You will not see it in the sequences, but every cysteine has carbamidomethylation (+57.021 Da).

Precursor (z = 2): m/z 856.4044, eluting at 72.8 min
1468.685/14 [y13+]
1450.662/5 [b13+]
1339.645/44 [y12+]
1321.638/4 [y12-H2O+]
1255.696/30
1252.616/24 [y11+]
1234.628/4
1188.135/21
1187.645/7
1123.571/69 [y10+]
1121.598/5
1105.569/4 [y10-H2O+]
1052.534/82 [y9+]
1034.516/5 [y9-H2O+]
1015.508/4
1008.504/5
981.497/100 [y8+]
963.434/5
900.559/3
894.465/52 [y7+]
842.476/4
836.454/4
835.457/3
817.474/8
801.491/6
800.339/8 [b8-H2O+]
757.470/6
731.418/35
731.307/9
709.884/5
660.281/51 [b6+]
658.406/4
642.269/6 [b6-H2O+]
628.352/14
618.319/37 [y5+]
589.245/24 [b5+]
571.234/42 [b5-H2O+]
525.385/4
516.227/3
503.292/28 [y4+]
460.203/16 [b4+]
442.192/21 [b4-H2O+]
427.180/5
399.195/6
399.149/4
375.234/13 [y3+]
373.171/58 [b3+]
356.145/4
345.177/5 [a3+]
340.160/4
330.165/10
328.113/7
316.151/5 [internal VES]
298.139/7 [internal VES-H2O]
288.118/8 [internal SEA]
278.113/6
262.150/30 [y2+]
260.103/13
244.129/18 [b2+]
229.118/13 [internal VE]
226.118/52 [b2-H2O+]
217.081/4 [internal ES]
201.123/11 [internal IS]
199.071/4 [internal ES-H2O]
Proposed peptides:
* (carb)-TVESEAASYLDQISR (prob. 0.99)
Chemical formula: C71H114N20O29
Monoisotopic mass: 1710.8061 Da
Precursor error: -6.9 ppm
Intensity explained: 78%
Backbone bonds with an ion: 11 of 14
Source protein: Proteasome activator complex subunit 3 (PSME3, P61289)
Residues: 167-181
Neutral mass: 1710.794 Da
Residues whose order the peaks leave open: T1-V2, Y9-L10, S14-R15

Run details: The origin of the sample is Homo sapiens. Recorded for this sample: strain: BT-474; material: cultured breast cancer cells; extract: full proteome, hydrophilic strong anion exchange fractionation; fraction: 15. The digesting enzyme was trypsin. The data were collected using HCD fragmentation.